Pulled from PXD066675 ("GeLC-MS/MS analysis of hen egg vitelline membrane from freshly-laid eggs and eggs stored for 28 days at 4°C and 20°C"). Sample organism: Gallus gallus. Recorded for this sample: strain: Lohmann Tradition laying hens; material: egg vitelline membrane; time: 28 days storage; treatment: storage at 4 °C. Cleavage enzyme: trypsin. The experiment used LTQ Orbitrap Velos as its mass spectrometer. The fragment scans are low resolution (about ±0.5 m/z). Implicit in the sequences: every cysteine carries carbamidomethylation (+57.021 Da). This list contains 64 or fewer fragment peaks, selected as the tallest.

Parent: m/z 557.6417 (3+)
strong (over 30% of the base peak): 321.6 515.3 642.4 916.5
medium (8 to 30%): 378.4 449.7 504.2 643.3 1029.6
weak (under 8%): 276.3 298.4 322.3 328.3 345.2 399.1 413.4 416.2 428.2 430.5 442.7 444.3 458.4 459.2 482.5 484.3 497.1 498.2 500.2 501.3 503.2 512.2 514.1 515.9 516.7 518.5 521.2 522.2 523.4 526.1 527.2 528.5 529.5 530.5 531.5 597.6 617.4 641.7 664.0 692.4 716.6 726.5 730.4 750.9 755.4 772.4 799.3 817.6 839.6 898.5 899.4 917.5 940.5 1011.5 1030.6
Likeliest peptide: VADLW(diox)LSVIPEAGLR (0.85)
Precursor error: -0.4 ppm
Explained intensity: 70%
Cleavages seen: 6 of 14
Neutral mass: 1669.903 Da
Peak identities:
321.6  y6^2
345.2  y3
378.4  y7^2
416.2  y4
449.7  b8-18^2
515.3  b9^2
617.4  b5
642.4  y6
643.3  y6 isotope
664.0  b12^2
730.4  b6
755.4  y7
898.5  b8-18
899.4  b8-18 isotope
916.5  b8
917.5  b8 isotope
1029.6  b9
1030.6  b9 isotope